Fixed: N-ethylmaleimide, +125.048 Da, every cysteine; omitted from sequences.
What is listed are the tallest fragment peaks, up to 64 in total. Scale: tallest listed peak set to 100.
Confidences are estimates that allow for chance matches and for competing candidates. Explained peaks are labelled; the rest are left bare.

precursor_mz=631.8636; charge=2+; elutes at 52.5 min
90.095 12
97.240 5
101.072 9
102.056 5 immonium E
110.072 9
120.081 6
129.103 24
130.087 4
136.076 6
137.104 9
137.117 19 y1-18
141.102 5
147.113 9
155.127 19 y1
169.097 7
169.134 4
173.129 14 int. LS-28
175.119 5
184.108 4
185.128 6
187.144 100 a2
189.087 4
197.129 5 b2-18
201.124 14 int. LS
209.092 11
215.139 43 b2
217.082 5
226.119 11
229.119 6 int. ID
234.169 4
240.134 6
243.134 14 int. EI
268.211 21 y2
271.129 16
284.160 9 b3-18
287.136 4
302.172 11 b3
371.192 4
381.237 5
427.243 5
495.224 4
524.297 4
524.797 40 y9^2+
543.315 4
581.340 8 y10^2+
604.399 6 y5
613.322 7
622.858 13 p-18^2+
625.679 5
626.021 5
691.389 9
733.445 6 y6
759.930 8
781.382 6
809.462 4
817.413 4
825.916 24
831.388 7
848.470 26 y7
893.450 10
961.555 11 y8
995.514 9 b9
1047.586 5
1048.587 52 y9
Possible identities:
- TLSIDEK[+8.0142]AEIK[+8.0142] (almost certain)
Modified residues: a heavy SILAC label on K7 and a heavy SILAC label on K11
Chemical formula: C42[13C]12H95N9[15N]4O20
Precursor error: +2.1 ppm
Share of listed intensity explained: 59%
Bond coverage: 8 of 10
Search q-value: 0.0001

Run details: Organism: Drosophila melanogaster. The digest was prepared with trypsin. MS2 spectra: HCD, acquired on Q Exactive Plus.